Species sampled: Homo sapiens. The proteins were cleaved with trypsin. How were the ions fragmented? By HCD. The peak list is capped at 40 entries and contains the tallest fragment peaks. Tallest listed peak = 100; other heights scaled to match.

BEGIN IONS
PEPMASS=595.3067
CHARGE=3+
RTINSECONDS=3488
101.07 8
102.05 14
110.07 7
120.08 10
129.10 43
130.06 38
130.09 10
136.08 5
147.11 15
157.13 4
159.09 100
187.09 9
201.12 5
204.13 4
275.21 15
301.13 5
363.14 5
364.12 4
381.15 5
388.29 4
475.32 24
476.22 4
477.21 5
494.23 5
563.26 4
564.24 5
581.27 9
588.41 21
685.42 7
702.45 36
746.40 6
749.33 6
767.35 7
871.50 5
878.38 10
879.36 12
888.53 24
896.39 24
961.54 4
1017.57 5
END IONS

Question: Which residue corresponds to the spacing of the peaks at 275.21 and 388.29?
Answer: The observed gap, 113.08, agrees with the residue mass of leucine or isoleucine (L/I), 113.08.

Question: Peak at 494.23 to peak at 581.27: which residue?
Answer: It works out to 87.04, which fits serine (S) (residue mass 87.03).

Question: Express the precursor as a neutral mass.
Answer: 1782.898 Da, the result of (m/z minus 1.00728) times 3.

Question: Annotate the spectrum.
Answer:
101.07	a1
102.05	imm E
110.07	imm H
129.10	y1-H2O
130.09	y1-NH3
147.11	y1
159.09	imm W
201.12	int(LS)
275.21	y2
301.13	int(WN)
363.14	b3-H2O
364.12	b3-NH3
381.15	b3
388.29	y3
475.32	y4
476.22	b4-H2O
477.21	b4-NH3
494.23	b4
563.26	b5-H2O
564.24	b5-NH3
581.27	b5
588.41	y5
685.42	y6-NH3
702.45	y6
749.33	b6-H2O
767.35	b6
871.50	y7-NH3
878.38	b7-H2O
879.36	b7-NH3
888.53	y7
896.39	b7
1017.57	y8

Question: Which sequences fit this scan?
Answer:
#1 QDHLSWEWNLSIKK - confident

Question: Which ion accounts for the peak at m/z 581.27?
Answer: m/z 581.27 is assigned as b5, that is, the first 5 residues (QDHLS), charge 1+.